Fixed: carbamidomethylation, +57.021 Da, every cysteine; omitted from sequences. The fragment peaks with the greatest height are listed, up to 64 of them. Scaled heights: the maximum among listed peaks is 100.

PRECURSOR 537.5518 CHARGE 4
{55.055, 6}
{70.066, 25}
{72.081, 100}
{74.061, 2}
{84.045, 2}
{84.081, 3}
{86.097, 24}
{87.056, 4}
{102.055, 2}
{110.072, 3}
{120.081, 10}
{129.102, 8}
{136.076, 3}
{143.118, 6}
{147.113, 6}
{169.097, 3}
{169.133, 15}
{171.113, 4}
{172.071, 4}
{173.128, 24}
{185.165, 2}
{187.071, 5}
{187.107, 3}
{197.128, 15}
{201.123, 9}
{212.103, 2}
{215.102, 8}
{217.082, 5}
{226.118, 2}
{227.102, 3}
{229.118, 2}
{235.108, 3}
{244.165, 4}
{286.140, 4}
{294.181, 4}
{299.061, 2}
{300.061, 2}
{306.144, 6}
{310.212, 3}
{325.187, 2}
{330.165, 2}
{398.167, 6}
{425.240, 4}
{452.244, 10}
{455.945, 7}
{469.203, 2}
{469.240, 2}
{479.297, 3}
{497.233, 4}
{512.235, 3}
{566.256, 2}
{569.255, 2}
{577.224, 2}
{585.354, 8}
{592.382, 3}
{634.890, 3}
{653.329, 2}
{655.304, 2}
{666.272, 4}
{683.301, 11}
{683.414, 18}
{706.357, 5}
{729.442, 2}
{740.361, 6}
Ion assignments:
  147.113 y1
  74.061 y1^2
  294.181 y2
  479.297 y4
  592.382 y5
  729.442 y6
  585.354 y10^2
  634.890 y11^2
  683.414 y12^2
  455.945 y12^3
  215.102 b2
  286.140 b3
  512.235 b5
  569.255 b6
  683.301 b7
  129.102 y1-18
  666.272 b7-17
  187.107 a2
  655.304 a7
  143.118 internal-LG-28
  169.097 internal-AP
  169.133 internal-VP-28
  171.113 internal-LG
  172.071 internal-GN
  187.071 internal-DA
  197.128 internal-VP
  201.123 internal-ID-28
  227.102 internal-PE
  229.118 internal-ID
  310.212 internal-PVI
  398.167 internal-PEGN
  425.240 internal-PVID
  497.233 internal-PEGNV
  70.066 P immonium
  72.081 V immonium
  84.045 E-18 immonium
  84.081 K-17 immonium
  86.097 L/I immonium
  87.056 N immonium
  102.055 E immonium
  110.072 H immonium
  120.081 F immonium
Ranked matches: {"VDAPEGNVPVIDLVHLGKFK": "99%"}
PTMs: none; Molecular formula: C99H159N25O28; Error: -0.3 ppm; Explained intensity: 79%; Cleavages seen: 13 of 19; From protein: Large subunit ribosomal protein L27Ae (CNAG_03747, J9VFV3); Protein positions: 86-105; Neutral mass: 2146.178 Da; Order taken from the database: V1-D2, P4-E5, I11-V14, G17-K18

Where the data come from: The sample originates from Cryptococcus neoformans VNI. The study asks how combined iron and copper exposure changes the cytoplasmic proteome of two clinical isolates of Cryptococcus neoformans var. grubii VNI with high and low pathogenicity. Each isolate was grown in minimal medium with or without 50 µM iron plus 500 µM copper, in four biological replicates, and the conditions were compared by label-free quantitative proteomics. Cells were broken by bead beating in lysis buffer and the cytoplasmic extract was cleaned on a concentrator gel. Proteins were reduced, alkylated and digested in-gel with trypsin. Label-free nanoLC-MS/MS was run on an EASY-nLC1000 with a Q Exactive HF. Sample details: strain: clinical isolate 2807 (VNI); material: cytoplasmic protein extract of yeast cells; medium: minimal medium. Proteolytic enzyme: trypsin. MS instrument: Q Exactive HF.